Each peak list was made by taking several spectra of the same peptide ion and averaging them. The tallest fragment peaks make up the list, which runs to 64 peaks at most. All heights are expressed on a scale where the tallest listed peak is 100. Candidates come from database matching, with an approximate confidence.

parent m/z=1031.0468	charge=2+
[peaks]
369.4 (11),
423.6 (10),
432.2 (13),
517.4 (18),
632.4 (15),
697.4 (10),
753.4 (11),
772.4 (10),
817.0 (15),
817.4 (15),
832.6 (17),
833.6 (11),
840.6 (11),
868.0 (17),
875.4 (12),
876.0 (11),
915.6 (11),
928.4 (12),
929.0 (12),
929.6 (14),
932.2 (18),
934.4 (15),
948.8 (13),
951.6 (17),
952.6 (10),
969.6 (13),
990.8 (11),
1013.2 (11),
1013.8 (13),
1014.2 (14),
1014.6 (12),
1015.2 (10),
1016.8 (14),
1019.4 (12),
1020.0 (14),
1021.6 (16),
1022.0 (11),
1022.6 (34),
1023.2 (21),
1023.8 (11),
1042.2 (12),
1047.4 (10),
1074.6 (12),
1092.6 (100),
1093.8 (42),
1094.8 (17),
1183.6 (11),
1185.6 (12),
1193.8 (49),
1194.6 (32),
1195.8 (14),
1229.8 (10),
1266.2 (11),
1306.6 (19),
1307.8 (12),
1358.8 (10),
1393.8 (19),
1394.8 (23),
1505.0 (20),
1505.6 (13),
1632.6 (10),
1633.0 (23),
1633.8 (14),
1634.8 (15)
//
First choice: AQIVQQSLTPYAEDLKEK
Confidence: 0.90
Other possibilities: none
PTMs: none
Molecular formula: C91H149N23O31
Calculated mass: 2060.0790 Da
Intensity explained: 31%
Bonds covered: 7 of 17
Stretches of unproven order: A1-Q6, P10-Y11, A12-E13, L15-K18
Identified fragments: 517.4 y(4), 632.4 y(5), 697.4 y(12)^2, 832.6 y(7), 833.6 y(7) isotope, 840.6 a(8), 951.6 b(9)-H2O, 969.6 b(9), 1022.0 precursor-H2O^2, 1074.6 y(9)-H2O, 1092.6 y(9), 1193.8 y(10), 1229.8 b(11), 1306.6 y(11), 1393.8 y(12)

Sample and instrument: In terms of species, the sample is from Danio rerio. Fragmentation mode: CID. Expect fragment mass errors of up to 0.5 m/z.